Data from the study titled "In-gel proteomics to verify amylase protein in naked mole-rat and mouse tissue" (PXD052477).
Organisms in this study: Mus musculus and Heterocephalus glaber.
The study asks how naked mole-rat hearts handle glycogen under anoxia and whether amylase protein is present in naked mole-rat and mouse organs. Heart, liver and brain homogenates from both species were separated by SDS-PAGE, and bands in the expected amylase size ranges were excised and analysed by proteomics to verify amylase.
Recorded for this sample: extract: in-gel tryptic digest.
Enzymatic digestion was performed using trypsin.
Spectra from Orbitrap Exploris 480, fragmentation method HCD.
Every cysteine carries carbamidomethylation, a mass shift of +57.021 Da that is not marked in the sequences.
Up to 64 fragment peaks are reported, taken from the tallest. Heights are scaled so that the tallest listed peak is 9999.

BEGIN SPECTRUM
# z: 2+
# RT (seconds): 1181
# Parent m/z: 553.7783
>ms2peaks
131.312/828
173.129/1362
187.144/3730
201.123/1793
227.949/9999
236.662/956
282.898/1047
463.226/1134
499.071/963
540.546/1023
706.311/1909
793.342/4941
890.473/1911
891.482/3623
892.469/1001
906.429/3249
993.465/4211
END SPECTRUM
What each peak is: 463.23 is y4+; 706.31 is y6+; 793.34 is y7+; 906.43 is y8+; 993.47 is y9+; 201.12 is b2+; 173.13 is a2+
Peptide matches: {"ISLSNESSNR": "confident, 99%"}
Elemental formula: C43H75N15O19
Calculated mass: 1105.5364 Da
Explained intensity: 43%
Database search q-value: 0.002